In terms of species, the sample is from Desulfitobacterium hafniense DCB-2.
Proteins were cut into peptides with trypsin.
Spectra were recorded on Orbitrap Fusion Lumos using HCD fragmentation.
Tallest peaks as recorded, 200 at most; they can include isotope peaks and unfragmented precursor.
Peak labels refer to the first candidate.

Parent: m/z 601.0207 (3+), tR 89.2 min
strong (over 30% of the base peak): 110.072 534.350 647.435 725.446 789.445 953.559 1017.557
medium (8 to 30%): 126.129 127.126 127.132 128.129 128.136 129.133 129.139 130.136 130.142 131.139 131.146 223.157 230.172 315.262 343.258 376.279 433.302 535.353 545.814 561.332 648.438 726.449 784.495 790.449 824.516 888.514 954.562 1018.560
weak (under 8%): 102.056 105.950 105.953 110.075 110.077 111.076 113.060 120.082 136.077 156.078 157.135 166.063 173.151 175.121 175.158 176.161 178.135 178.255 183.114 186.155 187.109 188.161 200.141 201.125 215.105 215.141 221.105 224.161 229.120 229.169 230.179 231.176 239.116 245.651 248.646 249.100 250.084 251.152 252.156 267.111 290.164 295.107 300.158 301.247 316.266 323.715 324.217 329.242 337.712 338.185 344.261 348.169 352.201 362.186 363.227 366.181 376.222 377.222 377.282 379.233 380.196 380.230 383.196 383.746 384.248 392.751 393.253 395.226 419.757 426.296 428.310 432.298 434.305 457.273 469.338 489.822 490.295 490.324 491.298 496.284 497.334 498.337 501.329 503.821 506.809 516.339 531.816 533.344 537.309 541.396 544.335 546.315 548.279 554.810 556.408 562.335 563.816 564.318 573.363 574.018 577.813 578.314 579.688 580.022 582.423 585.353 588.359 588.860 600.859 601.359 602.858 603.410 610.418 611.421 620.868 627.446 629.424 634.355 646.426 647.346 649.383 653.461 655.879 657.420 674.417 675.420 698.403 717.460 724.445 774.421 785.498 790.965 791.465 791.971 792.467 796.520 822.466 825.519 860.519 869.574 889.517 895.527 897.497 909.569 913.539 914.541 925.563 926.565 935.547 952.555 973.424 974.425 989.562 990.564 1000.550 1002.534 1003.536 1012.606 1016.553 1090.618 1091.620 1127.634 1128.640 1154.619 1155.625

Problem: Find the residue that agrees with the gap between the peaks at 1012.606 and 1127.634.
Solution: The interval measures 115.028 and matches aspartate (D), residue mass 115.027.

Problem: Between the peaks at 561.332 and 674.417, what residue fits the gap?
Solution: Spacing 113.085 -> leucine or isoleucine (L/I), residue mass 113.084.

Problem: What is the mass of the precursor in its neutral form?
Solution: That works out to 1800.040 Da: (m/z − 1.00728) × 3.

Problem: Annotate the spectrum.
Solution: 376.279 y1 +K(+229.16) | 433.302 y2 +G | 534.350 y3 +T | 647.435 y4 +I | 784.495 y5 +H | 392.751 y5++ | 913.539 y6 +E | 457.273 y6++ | 1012.606 y7 +V | 506.809 y7++ | 1127.634 y8 +D | 564.318 y8++ | 620.868 y9++ +I | 343.258 b1 +(+229.16)-I | 490.295 b2 +M(+15.99) | 561.332 b3 +A | 674.417 b4 +I | 789.445 b5 +D | 888.514 b6 +V | 1017.557 b7 +E | 1154.619 b8 +H | 577.813 b8++ | 634.355 b9++ +I | 516.339 y3-H2O | 629.424 y4-H2O | 383.746 y5-H2O++ | 895.527 y6-H2O | 426.296 b2-CH4SO | 497.334 b3-CH4SO | 610.418 b4-CH4SO | 725.446 b5-CH4SO | 824.516 b6-CH4SO | 953.559 b7-CH4SO | 1090.618 b8-CH4SO | 315.262 a1 | 646.426 a4 | 860.519 a6 | 989.562 a7 | 579.688 precursor-CH4SO+++ | 187.109 internal DV-CO | 201.125 internal ID-CO | 215.105 internal DV | 215.141 internal IT | 223.157 internal HI-CO | 229.120 internal ID | 239.116 internal EH-CO | 249.100 internal EH-H2O | 251.152 internal HI | 267.111 internal EH | 300.158 internal AID | 348.169 internal VEH-H2O | 352.201 internal HIT | 362.186 internal EHI-H2O | 366.181 internal VEH | 380.196 internal EHI | 102.056 imm. E | 110.072 imm. H | 230.172 intact tag | 126.129 reporter ion | 127.126 reporter ion | 127.132 reporter ion | 128.129 reporter ion | 128.136 reporter ion | 129.133 reporter ion | 129.139 reporter ion | 130.136 reporter ion | 130.142 reporter ion | 131.139 reporter ion | 131.146 reporter ion | 111.076 imm. H isotope | 224.161 internal HI-CO isotope | 231.176 intact tag isotope | 252.156 internal HI isotope | 316.266 a1 isotope | 344.261 b1 isotope | 377.282 y1 isotope | 384.248 y5-H2O++ isotope | 393.253 y5++ isotope | 434.305 y2 isotope | 491.298 b2 isotope | 498.337 b3-CH4SO isotope | 535.353 y3 isotope | 562.335 b3 isotope | 578.314 b8++ isotope | 611.421 b4-CH4SO isotope | 648.438 y4 isotope | 675.420 b4 isotope | 726.449 b5-CH4SO isotope | 785.498 y5 isotope | 790.449 b5 isotope | 825.519 b6-CH4SO isotope | 889.517 b6 isotope | 914.541 y6 isotope | 954.562 b7-CH4SO isotope | 990.564 a7 isotope | 1018.560 b7 isotope | 1091.620 b8-CH4SO isotope | 1128.640 y8 isotope | 1155.625 b8 isotope

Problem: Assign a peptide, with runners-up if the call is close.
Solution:
1. (+229.16)-IM(+15.99)AIDVEHITGK(+229.16) - 99%

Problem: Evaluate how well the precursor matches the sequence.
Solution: The calculated m/z equals 601.0146; accordingly, the error equals +10.1 ppm.